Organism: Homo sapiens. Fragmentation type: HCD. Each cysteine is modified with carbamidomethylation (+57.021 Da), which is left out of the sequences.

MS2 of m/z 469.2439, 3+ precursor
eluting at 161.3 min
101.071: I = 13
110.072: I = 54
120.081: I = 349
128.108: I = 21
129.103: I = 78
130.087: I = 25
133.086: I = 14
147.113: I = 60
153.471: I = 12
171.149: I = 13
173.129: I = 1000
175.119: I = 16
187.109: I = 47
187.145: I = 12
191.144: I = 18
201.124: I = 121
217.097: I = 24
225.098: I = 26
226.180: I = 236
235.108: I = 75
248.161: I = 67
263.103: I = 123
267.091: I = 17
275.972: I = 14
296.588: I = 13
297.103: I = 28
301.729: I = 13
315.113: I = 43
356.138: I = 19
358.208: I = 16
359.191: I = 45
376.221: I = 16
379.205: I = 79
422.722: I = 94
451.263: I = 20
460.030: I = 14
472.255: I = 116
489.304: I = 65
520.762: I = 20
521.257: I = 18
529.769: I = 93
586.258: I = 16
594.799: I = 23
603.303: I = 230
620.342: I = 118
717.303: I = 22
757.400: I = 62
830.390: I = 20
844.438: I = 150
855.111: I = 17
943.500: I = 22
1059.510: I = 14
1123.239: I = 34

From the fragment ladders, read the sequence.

A precursor at m/z 469.2439 with charge 3+ means a neutral mass of 1404.710 Da.

The y ions, taken from the C-terminus, build up from water plus a proton (19.018):
y1 147.113: +128.095 = K
y2 248.161: +101.048 = T
y3 376.221: +128.060 = Q
y4 489.304: +113.083 = L/I
y5 620.342: +131.038 = M
y6 757.400: +137.058 = H
y7 844.438: +87.038 = S
y8 943.500: +99.062 = V
Mass difference, last y ion to MH+: 462.22 = a gap of unknown composition

Sequence with mass gaps: <gap 462.22>VSHMLQTK. Mass does not tell L from I, so L stands for either.

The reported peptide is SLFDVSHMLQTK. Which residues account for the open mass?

462.22 Da is SLFD, whose residues add up to 462.211.
Calculated mass 1404.707 Da; observed 1404.710 Da.

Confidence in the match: near certain
Fragment ions:
y1	147.113
y2	248.161
y3	376.221
y4	489.304
y5	620.342
y6	757.400
y6^2	379.205
y7	844.438
y7^2	422.722
y8	943.500
y8^2	472.255
y9^2	529.769
y10^2	603.303
b2	201.124
y1-18	129.103
y1-17	130.087
y3-18	358.208
y3-17	359.191
y9-18^2	520.762
y9-17^2	521.257
a2	173.129
int VS	187.109
int SH	225.098
int FD-28	235.108
int FD	263.103
int SHM	356.138
imm(Q)	101.071
imm(H)	110.072
imm(F)	120.081